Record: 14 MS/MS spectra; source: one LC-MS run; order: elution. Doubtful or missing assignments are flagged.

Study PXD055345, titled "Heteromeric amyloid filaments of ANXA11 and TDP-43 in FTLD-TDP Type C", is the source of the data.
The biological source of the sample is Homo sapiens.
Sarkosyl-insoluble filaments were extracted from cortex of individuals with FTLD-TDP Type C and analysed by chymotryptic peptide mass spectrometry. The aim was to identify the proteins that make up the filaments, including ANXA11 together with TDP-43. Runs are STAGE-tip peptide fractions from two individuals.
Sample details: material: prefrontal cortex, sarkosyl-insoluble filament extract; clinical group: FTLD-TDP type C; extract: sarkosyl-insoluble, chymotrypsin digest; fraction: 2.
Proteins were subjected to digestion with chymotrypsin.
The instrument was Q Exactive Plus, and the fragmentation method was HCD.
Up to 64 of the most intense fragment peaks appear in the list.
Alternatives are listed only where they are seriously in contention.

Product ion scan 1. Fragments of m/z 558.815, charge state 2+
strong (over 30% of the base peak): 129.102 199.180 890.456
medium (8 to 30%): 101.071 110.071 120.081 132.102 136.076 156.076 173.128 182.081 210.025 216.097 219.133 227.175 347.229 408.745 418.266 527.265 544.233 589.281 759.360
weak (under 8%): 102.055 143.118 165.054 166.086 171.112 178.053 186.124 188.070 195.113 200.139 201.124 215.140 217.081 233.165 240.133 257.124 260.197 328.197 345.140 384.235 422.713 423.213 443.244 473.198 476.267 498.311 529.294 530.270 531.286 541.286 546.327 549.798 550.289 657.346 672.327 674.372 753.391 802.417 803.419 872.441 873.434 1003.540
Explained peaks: y1 +L at 132.10, y2 +S at 219.13, y3 +K at 347.23, y4 +A at 418.27, y5 +Q at 546.33, y7 +EQ at 803.42, y8 +S at 890.46, y9 +I at 1003.54, b2 +II at 227.18, b4 +SE at 443.24, y2-H2O at 201.12, y5-NH3 at 529.29, y8-H2O at 872.44, y8-NH3 at 873.43, a2 at 199.18, internal QAK at 328.20, internal SEQ at 345.14, internal SEQQ at 473.20, Q immonium at 101.07, E immonium at 102.06
Rank 1: IISEQQAKSL (99%)
Calculated monoisotopic mass: 1115.6186 Da

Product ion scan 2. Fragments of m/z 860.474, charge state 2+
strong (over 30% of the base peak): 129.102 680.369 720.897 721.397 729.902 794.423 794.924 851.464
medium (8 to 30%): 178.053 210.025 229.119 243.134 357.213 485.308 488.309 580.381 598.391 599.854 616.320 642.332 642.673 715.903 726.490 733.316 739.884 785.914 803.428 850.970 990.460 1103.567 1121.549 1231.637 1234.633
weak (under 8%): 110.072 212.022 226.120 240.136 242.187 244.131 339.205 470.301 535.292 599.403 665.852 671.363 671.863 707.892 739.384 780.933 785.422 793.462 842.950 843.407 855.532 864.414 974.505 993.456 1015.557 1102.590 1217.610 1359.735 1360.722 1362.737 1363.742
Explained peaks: y4 at 488.31, y7 +C(cam)SE at 864.41, y8 +E at 993.46, y9 +K at 1121.55, y10 +I at 1234.63, y11 +K at 1362.74, y12²⁺ +D at 739.38, b2 +KL at 242.19, b3 +D at 357.21, b4 +K at 485.31, b5 +I at 598.39, b6 +K at 726.49, b7 +E at 855.53, b8 +C(cam) at 1015.56, b9 +S at 1102.59, b10 +E at 1231.64, b10²⁺ at 616.32, b11 +K at 1359.74, b11²⁺ at 680.37, b12²⁺ +V at 729.90, b13²⁺ +E at 794.42, y2-H2O at 243.13, y4-H2O at 470.30, y10-NH3 at 1217.61, b3-H2O at 339.21, b5-H2O at 580.38, b11-H2O²⁺ at 671.36, b11-NH3²⁺ at 671.86, b12-H2O²⁺ at 720.90, b12-NH3²⁺ at 721.40, b13-H2O²⁺ at 785.42, b13-NH3²⁺ at 785.91, parent-H2O²⁺ at 850.97, parent-NH3²⁺ at 851.46, internal LD at 229.12, internal DK at 244.13, y12²⁺ 13C at 739.88, b13²⁺ 13C at 794.92, y11 13C at 1363.74
Rank 1: KLDKIKEC(cam)SEKVEL with an M+1 precursor (99%)
Calculated monoisotopic mass: 1717.9284 Da | Source protein: Cytoskeleton-associated protein 5 (CKAP5, Q14008)

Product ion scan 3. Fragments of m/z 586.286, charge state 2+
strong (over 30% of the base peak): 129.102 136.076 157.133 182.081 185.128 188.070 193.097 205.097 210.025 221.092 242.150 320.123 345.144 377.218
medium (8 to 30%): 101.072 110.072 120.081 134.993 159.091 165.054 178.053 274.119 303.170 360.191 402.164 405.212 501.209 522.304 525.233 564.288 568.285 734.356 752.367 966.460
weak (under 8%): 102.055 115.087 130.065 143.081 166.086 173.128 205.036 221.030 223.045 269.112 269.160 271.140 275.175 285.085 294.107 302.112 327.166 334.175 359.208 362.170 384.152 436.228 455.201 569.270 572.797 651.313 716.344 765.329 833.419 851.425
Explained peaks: y1 +W at 205.10, y2 +D at 320.12, b2 +LA at 185.13, b4 +NH at 436.23, b5 +Q at 564.29, b6 +S at 651.31, b7 +T at 752.37, b8 +V at 851.43, b9 +D at 966.46, y2-H2O at 302.11, b7-H2O at 734.36, b8-H2O at 833.42, a2 at 157.13, Q immonium at 101.07, H immonium at 110.07, W immonium at 159.09
Rank 1: LANHQSTVDW with an M+1 precursor (90%)
Calculated monoisotopic mass: 1169.5465 Da | Source protein: 1-acyl-sn-glycerol-3-phosphate acyltransferase epsilon (AGPAT5, Q9NUQ2)

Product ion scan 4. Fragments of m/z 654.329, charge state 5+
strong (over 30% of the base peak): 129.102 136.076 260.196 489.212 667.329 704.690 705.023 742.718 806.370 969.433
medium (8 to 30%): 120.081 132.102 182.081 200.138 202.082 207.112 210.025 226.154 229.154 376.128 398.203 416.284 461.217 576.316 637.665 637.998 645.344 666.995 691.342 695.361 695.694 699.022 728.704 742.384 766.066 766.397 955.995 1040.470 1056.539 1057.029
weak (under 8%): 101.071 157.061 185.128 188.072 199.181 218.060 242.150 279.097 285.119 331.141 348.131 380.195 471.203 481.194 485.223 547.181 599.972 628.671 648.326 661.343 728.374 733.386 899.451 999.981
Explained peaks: y1 +L at 132.10, y2 +K at 260.20, y4 +GV at 416.28, y5 +C(cam) at 576.32, y6 +D at 691.34, y7 +D at 806.37, y8 +Y at 969.43, y8²⁺ at 485.22, y9 +A at 1040.47, b2 +SN at 202.08, b19²⁺ at 999.98, b19³⁺ at 667.00, b20²⁺ +I at 1056.54, b20³⁺ at 704.69, b21³⁺ +I at 742.38, b22³⁺ +A at 766.07, b8-H2O²⁺ at 398.20, Y immonium at 136.08, b19³⁺ 13C at 667.33, b20³⁺ 13C at 705.02, b21³⁺ 13C at 742.72, b22³⁺ 13C at 766.40
Rank 1: SNPKTTSPNKGKEKEAEDGIIAYDDC(cam)GVKL with an M+3 precursor (90%)
Calculated monoisotopic mass: 3263.5980 Da | Source protein: Cold shock domain-containing protein E1 (CSDE1, O75534)

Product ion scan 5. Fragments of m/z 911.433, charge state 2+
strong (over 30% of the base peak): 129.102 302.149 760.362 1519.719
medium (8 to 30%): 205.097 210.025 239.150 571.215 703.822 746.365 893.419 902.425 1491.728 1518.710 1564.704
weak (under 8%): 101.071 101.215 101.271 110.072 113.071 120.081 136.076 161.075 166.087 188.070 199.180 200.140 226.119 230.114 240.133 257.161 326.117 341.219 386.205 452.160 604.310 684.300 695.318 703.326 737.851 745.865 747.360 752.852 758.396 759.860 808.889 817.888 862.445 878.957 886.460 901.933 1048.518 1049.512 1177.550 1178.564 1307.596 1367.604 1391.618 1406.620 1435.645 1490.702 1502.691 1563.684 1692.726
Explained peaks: y1 +W at 205.10, y2 +P at 302.15, y8 at 1049.51, y9 +E at 1178.56, y10 +E at 1307.60, y11 +Q at 1435.65, y12 +E at 1564.70, y13 +Q at 1692.73, b2 +KQ at 257.16, b3 +E at 386.21, b11 at 1406.62, b11²⁺ at 703.82, b12 +I at 1519.72, b12²⁺ at 760.36, b13²⁺ +P at 808.89, b2-H2O at 239.15, b2-NH3 at 240.13, b12-NH3 at 1502.69, parent-H2O²⁺ at 901.93, parent-NH3²⁺ at 902.43, Q immonium at 101.07, Y immonium at 136.08
Rank 1: KQEQEEYQ(deam)REGIPW with an M+1 precursor (80%); else KQEQ(deam)EEYQREGIPW with an M+1 precursor (10%)
Source protein: Unconventional myosin-Id (MYO1D, O94832)

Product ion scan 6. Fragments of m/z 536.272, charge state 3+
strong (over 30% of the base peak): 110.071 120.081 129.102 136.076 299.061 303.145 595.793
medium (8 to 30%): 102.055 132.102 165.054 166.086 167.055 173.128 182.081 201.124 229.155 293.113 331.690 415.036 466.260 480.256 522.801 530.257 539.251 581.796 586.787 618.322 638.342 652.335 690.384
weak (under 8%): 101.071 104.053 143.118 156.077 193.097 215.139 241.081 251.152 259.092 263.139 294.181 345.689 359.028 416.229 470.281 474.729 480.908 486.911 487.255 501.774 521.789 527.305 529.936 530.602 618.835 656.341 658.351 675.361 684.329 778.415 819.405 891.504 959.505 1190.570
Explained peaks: y1 +F at 166.09, y2 +H at 303.15, y3 +I at 416.23, y5 +EI at 658.35, b4 at 470.28, b5 +G at 527.31, b6²⁺ +Y at 345.69, b7 +E at 819.41, b8²⁺ +E at 474.73, b9²⁺ +E at 539.25, b10 +I at 1190.57, b10²⁺ at 595.79, b11²⁺ +I at 652.34, b10-H2O²⁺ at 586.79, parent-H2O³⁺ at 529.94, internal EE-H2O at 241.08, internal IH at 251.15, internal EE at 259.09, internal YE at 293.11, Q immonium at 101.07, E immonium at 102.06, H immonium at 110.07, F immonium at 120.08, Y immonium at 136.08
Rank 1: GRQKGYEEEIIHF with an M+1 precursor (99%)
Calculated monoisotopic mass: 1604.7947 Da | Source protein: DNA repair protein RAD50 (RAD50, Q92878)

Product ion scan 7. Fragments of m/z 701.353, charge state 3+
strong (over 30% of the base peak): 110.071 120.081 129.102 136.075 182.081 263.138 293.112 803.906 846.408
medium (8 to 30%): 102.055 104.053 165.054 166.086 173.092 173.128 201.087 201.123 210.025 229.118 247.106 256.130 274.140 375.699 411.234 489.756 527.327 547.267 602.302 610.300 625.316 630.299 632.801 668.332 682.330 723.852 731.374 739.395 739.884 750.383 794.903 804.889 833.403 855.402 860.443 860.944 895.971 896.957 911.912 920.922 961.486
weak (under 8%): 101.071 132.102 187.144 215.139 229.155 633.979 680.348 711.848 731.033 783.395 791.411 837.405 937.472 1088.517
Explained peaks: y1 +L at 132.10, y4 +HAA at 411.23, y7 +TVQ at 739.40, y17²⁺ at 937.47, y17³⁺ at 625.32, b2 +DL at 229.12, b6 at 750.38, b6²⁺ at 375.70, b8²⁺ +VE at 489.76, b9²⁺ +D at 547.27, b11²⁺ +GN at 632.80, b12²⁺ +V at 682.33, b15²⁺ +TVQ at 846.41, y13-NH3²⁺ at 668.33, b8-NH3 at 961.49, b13-H2O²⁺ at 723.85, b15-H2O²⁺ at 837.41, a2 at 201.12, Q immonium at 101.07, E immonium at 102.06, H immonium at 110.07
Rank 1: DLLDRHVEDGNVTVQHAAL (90%)
Calculated monoisotopic mass: 2101.0552 Da | Source protein: Rap1 GTPase-GDP dissociation stimulator 1 (RAP1GDS1, P52306)

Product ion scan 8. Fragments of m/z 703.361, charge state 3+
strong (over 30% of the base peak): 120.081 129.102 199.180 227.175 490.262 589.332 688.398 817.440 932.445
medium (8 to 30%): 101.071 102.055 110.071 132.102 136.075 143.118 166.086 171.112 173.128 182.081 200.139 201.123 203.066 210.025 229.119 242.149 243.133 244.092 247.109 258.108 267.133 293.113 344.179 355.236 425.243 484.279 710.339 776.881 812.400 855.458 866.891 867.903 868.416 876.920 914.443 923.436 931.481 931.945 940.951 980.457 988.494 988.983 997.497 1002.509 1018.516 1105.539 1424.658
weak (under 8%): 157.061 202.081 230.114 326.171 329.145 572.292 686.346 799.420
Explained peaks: y1 +L at 132.10, y4 +RSD at 490.26, y5 +V at 589.33, y6 +V at 688.40, y7 +E at 817.44, y8 +N at 931.48, y9 +S at 1018.52, y10 +S at 1105.54, y13 +GDF at 1424.66, y14²⁺ +K at 776.88, y15²⁺ +A at 812.40, y16²⁺ +E at 876.92, y17²⁺ +Q at 940.95, y18²⁺ +L at 997.50, b2 +IL at 227.18, b3 +Q at 355.24, b4 +E at 484.28, b8 at 855.46, b13²⁺ at 710.34, b18²⁺ at 988.49, y2-H2O at 229.12, y7-H2O at 799.42, y16-NH3²⁺ at 868.42, y17-H2O²⁺ at 931.95, y17-NH3²⁺ at 932.45, y18-NH3²⁺ at 988.98, a2 at 199.18, internal AK at 200.14, internal SN at 202.08, internal SD at 203.07, internal QE-CO at 230.11, internal LQ at 242.15, internal NE at 244.09, internal QE at 258.11, internal QEA at 329.15, Q immonium at 101.07, E immonium at 102.06, F immonium at 120.08
Rank 1: ILQEAKGDFSSNEVVRSDL with an M+1 precursor (99%)
Calculated monoisotopic mass: 2106.0593 Da | Source protein: FERM domain-containing protein 4A (FRMD4A, Q9P2Q2)

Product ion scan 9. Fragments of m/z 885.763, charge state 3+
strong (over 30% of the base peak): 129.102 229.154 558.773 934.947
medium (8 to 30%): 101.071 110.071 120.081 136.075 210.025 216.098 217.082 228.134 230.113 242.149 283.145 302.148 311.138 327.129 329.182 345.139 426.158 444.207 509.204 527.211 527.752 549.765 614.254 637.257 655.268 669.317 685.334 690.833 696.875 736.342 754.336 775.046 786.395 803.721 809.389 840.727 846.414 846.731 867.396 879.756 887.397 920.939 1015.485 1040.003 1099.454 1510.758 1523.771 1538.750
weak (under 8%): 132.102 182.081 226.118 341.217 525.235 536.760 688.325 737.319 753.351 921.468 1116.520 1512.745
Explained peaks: y8 at 786.40, y14 at 1538.75, b7 at 685.33, b9 +SD at 887.40, b9²⁺ at 444.21, b10 +K at 1015.49, b11 +T at 1116.52, b11²⁺ at 558.77, b14²⁺ +PEE at 736.34, b17²⁺ +LFH at 934.95, b19²⁺ +PL at 1040.00, y2-H2O at 228.13, b11-H2O²⁺ at 549.77, parent-NH3³⁺ at 879.76, internal GAS at 216.10, internal LGA at 242.15, internal PEELFH at 753.35, Q immonium at 101.07, H immonium at 110.07, F immonium at 120.08
Rank 1: RQGGASQSDKTPEELFHPLGADSQV with an M+1 precursor (90%)
Calculated monoisotopic mass: 2653.2732 Da | Source protein: Solute carrier family 2, facilitated glucose transporter member 1 (SLC2A1, P11166)

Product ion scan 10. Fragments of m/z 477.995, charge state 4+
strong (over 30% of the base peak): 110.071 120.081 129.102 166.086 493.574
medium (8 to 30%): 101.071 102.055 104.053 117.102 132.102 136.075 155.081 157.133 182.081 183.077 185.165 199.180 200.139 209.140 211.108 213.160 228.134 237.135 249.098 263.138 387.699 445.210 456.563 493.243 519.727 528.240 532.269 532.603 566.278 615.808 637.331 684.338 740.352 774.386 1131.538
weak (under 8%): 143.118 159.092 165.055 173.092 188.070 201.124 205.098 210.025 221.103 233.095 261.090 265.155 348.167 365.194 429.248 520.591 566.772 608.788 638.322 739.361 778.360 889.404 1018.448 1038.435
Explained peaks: y1 +Y at 182.08, y5 at 637.33, y6 +H at 774.39, y6²⁺ at 387.70, y7 +D at 889.40, y7²⁺ at 445.21, y8 +E at 1018.45, y9 +I at 1131.54, y9²⁺ at 566.28, y10²⁺ +V at 615.81, y11²⁺ +H at 684.34, y11³⁺ at 456.56, y13³⁺ +VQ at 532.27, y12-H2O²⁺ at 739.36, b2-H2O at 183.08, a1 at 102.06, a2 at 173.09, internal VQH at 365.19, Q immonium at 101.07, H immonium at 110.07, Y immonium at 136.08, y13³⁺ 13C at 532.60
Rank 1: EALVQHVIEDHERIGY with an M+1 precursor (99%)
Calculated monoisotopic mass: 1906.9537 Da | Source protein: Activity-dependent neuroprotector homeobox protein (ADNP, Q9H2P0)

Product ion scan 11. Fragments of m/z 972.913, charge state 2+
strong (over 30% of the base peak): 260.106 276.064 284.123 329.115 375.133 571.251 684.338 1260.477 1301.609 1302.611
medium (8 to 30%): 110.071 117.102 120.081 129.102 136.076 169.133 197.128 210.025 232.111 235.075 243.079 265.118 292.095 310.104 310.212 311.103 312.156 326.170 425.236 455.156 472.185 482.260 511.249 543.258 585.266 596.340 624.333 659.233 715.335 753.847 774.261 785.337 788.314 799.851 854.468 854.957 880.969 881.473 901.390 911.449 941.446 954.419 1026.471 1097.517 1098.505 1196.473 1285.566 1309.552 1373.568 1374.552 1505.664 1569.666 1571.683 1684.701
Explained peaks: y2 +M(ox)Y at 329.12, y6 at 659.23, y7 +D at 774.26, y11 at 1260.48, y12 +L at 1373.57, y14 +PV at 1569.67, y14²⁺ at 785.34, y15 +D at 1684.70, b2 +VC(cam) at 260.11, b3 +D at 375.13, b4 +P at 472.19, b5 +V at 571.25, b6 +L at 684.34, b11 at 1285.57, y2-CH4SO at 265.12, y2-H2O at 311.10, y4-H2O at 455.16, b15-NH3²⁺ at 799.85, a2 at 232.11, a5 at 543.26, internal GSM(ox) at 292.10, internal PVL at 310.21, internal DPV at 312.16, internal DPVL at 425.24, internal PVLGD at 482.26, Y immonium at 136.08
Rank 1: VC(cam)DPVLGDKWDGEGSM(ox)Y with an M+1 precursor (99%)
Calculated monoisotopic mass: 1942.8077 Da | Source protein: Pyridoxal kinase (PDXK, O00764)

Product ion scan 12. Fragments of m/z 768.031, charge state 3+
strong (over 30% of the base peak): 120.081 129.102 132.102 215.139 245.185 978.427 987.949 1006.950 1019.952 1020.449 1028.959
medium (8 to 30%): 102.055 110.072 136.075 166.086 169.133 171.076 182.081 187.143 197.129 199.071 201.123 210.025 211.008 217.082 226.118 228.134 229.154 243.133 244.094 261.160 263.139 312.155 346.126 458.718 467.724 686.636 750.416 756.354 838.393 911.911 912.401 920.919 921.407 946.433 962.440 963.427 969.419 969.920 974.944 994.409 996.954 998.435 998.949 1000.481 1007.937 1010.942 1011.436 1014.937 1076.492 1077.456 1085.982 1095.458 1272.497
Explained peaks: y1 +L at 132.10, y2 +L at 245.19, b2 +EL at 243.13, b8 at 962.44, b17²⁺ at 920.92, b18²⁺ +D at 978.43, b19²⁺ +T at 1028.96, b17-H2O²⁺ at 911.91, b17-NH3²⁺ at 912.40, b18-H2O²⁺ at 969.42, b18-NH3²⁺ at 969.92, b19-H2O²⁺ at 1019.95, b19-NH3²⁺ at 1020.45, b20-H2O²⁺ at 1076.49, a1 at 102.06, a2 at 215.14, internal PV-CO at 169.13, internal PV at 197.13, internal SE-H2O at 199.07, internal SE at 217.08, internal EDT at 346.13, H immonium at 110.07, F immonium at 120.08
Rank 1: ELDGRM(ox)PFPVNHGASSEDTLL with an M+1 precursor (90%)
Calculated monoisotopic mass: 2300.0743 Da | Source protein: Ubiquitin carboxyl-terminal hydrolase isozyme L1 (UCHL1, P09936)

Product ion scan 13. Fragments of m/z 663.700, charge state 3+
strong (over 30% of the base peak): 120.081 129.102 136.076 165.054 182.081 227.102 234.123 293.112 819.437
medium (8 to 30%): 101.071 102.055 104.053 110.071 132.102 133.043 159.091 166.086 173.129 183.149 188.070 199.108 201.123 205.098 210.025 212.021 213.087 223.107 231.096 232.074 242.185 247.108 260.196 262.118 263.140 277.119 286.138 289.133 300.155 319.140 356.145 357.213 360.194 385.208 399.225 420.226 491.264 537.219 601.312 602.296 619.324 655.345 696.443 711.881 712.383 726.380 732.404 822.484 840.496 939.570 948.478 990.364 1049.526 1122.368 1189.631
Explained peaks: y1 +L at 132.10, y2 +K at 260.20, y3 +C(cam) at 420.23, y4 +A at 491.26, y5 +Q at 619.32, y6 +L at 732.40, y7 +S at 819.44, y8 +E at 948.48, y9 +T at 1049.53, b2 +LK at 242.19, b6 at 696.44, b8 +GS at 840.50, b9 +V at 939.57, y5-NH3 at 602.30, b8-H2O at 822.48, internal IGSV at 357.21, Q immonium at 101.07, E immonium at 102.06, C(cam) immonium at 133.04
Rank 1: LKVNQIGSVTESLQAC(cam)KL with an M+1 precursor (65%); else LKVNQIGSVTESIQAC(cam)KL with an M+1 precursor (35%)

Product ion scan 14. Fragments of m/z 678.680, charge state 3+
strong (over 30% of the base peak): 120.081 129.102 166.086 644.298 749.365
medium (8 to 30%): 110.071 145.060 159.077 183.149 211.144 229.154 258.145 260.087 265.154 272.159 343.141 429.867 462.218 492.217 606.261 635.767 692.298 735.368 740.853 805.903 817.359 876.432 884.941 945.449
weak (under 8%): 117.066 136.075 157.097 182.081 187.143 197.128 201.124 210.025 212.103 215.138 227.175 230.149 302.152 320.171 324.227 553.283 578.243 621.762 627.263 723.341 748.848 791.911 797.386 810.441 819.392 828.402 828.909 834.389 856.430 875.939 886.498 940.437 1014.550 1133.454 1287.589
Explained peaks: y1 +F at 166.09, y2 +V at 265.15, b2 +YR at 320.17, b4 +GD at 492.22, b5 +N at 606.26, b7 +PN at 817.36, b8 +K at 945.45, b11 +PMN at 1287.59, b11²⁺ at 644.30, b13²⁺ +PL at 749.37, b14²⁺ +I at 805.90, b15²⁺ +T at 856.43, b16²⁺ +G at 884.94, b13-NH3²⁺ at 740.85, b14-NH3²⁺ at 797.39, b16-H2O²⁺ at 875.94, b16-NH3²⁺ at 876.43, internal GV-CO at 129.10, internal GV at 157.10, internal TG at 159.08, internal PL-CO at 183.15, internal IT-CO at 187.14, internal IT-H2O at 197.13, internal PL at 211.14, internal NP at 212.10, internal IT at 215.14, internal LI at 227.18, internal TGV at 258.15, internal ITG at 272.16, internal PLI at 324.23, internal PMN at 343.14, F immonium at 120.08, Y immonium at 136.08
Rank 1: YRGDNPNKPMNPLITGVF with an M+1 precursor (99%)
Calculated monoisotopic mass: 2032.0200 Da | Source protein: Tricarboxylate transport protein, mitochondrial (SLC25A1, P53007)